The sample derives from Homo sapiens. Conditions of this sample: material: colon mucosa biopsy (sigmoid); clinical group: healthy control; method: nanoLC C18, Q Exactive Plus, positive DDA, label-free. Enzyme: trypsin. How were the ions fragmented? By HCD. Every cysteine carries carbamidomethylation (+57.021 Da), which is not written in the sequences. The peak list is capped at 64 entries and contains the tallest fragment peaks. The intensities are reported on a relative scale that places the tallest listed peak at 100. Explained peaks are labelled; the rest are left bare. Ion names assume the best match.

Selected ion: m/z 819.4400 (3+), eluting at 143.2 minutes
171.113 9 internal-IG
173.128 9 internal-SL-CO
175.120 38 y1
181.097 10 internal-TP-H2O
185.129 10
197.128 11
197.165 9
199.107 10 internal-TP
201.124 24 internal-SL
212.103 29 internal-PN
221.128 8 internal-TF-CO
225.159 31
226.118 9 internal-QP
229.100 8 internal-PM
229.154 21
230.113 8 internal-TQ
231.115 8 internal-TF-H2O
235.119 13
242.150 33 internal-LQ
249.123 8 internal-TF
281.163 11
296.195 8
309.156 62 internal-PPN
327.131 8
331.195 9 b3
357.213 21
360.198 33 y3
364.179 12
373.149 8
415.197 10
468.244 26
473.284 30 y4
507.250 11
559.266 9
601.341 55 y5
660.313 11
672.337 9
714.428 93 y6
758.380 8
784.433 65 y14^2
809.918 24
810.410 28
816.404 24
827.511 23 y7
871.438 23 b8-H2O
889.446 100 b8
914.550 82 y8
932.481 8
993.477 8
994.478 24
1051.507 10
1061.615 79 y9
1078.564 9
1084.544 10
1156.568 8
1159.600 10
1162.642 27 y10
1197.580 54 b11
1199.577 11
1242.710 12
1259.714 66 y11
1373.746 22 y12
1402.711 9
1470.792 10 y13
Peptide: KTTPMTTQPPNPTFSLLQIGQR
Assignment confidence: secure
Molecular formula: C108H178N30O33S | Calculated mass: 2455.2893 Da | Intensity explained: 70%